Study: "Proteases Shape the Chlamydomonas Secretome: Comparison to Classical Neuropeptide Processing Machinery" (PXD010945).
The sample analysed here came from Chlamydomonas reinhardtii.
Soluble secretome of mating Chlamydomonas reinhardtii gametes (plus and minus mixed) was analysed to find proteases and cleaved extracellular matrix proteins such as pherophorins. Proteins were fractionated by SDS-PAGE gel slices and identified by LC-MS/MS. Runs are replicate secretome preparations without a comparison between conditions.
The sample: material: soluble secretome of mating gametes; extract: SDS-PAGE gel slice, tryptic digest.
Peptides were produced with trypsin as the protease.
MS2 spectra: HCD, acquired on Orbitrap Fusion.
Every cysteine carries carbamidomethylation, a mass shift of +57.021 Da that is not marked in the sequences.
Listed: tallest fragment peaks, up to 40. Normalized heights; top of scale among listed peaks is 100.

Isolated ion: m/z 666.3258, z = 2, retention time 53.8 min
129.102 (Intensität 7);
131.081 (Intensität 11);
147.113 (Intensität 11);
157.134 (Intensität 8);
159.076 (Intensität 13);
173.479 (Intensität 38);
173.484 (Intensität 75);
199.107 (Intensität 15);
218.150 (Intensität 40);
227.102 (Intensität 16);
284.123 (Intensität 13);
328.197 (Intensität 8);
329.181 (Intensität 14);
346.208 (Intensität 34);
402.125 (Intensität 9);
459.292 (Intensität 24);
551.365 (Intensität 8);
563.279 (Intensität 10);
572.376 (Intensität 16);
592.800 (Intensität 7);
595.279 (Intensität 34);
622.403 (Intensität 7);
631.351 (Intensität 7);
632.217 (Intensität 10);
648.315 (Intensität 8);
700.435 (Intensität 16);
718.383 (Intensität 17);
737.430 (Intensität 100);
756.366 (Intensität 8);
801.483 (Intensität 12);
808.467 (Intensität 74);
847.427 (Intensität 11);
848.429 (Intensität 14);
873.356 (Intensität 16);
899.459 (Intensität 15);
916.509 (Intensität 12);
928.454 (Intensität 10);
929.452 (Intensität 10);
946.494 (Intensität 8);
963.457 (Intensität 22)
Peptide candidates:
1. [Acetyl]-SGDNDTQLIQAK (confidence 99%)
Modified residues: acetylation on the N-terminus; Formula: C54H90N16O23; Intensity explained: 32%; Backbone bonds with an ion: 8 of 11; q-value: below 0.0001; Species: Chlamydomonas reinhardtii; Observed mass: 1330.637 Da
Fragment ions: 129.102 is y1-H2O, 147.113 is y1, 159.076 is a2, 218.150 is y2, 328.197 is y3-H2O, 329.181 is y3-NH3, 346.208 is y3, 402.125 is GDND internal, 459.292 is y4, 572.376 is y5, 592.800 is y11-H2O²⁺, 632.217 is b6, 700.435 is y6, 801.483 is y7, 873.356 is b8, 916.509 is y8
Another precursor seems to contribute: LAAGAVESTGGALGR, 2+, precursor 665.36. Ions: 631.351 is y7, 718.383 is y8, 847.427 is y9, 946.494 is y10